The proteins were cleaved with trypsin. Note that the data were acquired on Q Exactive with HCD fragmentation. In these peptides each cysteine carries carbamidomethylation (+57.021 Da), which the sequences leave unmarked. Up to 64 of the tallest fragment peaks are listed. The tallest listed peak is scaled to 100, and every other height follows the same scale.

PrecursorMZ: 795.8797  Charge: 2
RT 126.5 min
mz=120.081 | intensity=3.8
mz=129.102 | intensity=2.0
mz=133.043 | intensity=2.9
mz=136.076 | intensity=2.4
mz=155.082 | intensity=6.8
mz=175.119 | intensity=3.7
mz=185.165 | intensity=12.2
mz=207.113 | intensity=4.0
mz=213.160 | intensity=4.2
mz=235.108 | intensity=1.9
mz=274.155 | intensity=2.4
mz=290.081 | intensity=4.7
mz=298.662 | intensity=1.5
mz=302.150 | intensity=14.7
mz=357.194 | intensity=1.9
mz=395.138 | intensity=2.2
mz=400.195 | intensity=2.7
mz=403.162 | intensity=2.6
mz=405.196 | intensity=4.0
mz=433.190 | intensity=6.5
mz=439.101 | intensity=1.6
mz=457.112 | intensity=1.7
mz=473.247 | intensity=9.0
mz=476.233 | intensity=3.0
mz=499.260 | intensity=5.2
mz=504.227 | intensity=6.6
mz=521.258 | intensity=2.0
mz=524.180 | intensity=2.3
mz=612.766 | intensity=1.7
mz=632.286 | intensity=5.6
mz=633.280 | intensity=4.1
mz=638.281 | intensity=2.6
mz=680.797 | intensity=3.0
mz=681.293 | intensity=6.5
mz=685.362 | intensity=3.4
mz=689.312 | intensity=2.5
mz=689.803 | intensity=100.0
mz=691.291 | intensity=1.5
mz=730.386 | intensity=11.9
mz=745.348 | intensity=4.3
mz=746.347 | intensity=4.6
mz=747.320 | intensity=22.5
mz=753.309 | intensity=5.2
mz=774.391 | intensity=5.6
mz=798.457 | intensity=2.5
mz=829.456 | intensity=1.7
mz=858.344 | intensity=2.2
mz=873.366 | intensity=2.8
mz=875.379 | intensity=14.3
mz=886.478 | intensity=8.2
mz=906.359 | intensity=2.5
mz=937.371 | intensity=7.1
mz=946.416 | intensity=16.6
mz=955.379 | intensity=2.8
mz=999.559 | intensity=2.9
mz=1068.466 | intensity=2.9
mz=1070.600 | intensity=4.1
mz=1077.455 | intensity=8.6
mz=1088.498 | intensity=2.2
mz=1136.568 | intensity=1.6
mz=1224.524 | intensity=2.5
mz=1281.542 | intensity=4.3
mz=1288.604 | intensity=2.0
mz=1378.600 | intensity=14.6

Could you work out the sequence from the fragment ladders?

Precursor (2+) at m/z 795.8797: neutral mass 1589.745 Da.

We read the y series from the C-terminus, starting from water plus a proton (19.018):
y1 175.119: +156.101 = R
y 473.247: +298.128 = a gap, left open
y 633.280: +160.033 = C(+57.02)
y 747.320: +114.040 = a mass that would fit N, or G + G
y 875.379: +128.059 = Q
y 946.416: +71.037 = A
y 1077.455: +131.039 = M
y 1224.524: +147.069 = F
y 1281.542: +57.018 = G
y 1378.600: +97.058 = P
From the final y ion to the full peptide (MH+): 212.15 = a gap that could be L/I + V

Putting the steps together: [212.15 Da]PGFMAQ[114.040 Da]C[298.128 Da]R. This is not a full sequence.

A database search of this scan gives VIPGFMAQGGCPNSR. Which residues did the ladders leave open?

VI weighs 212.152, for the gap of 212.15.
GG weighs 114.043, for the gap of 114.040.
PNS weighs 298.128, for the gap of 298.128.
The peptide's calculated mass is 1589.744 Da.

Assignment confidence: 99%
Fragment assignments:
689.803,y13^2
747.320,y7
946.416,y9
302.150,int(PGF)
1378.600,y13
875.379,y8
185.165,a2
473.247,y4
1077.455,y10
155.082,int(PG)
504.227,int(PGFMA)
681.293,y13-NH3^2
433.190,int(PGFM)
632.286,int(PGFMAQ)
746.347,y14^2
1281.542,y12
213.160,b2
633.280,y5
120.081,imm(F)
175.119,y1
680.797,y13-H2O^2
133.043,imm(C(cam))
1224.524,y11
858.344,y8-NH3
612.766,y11^2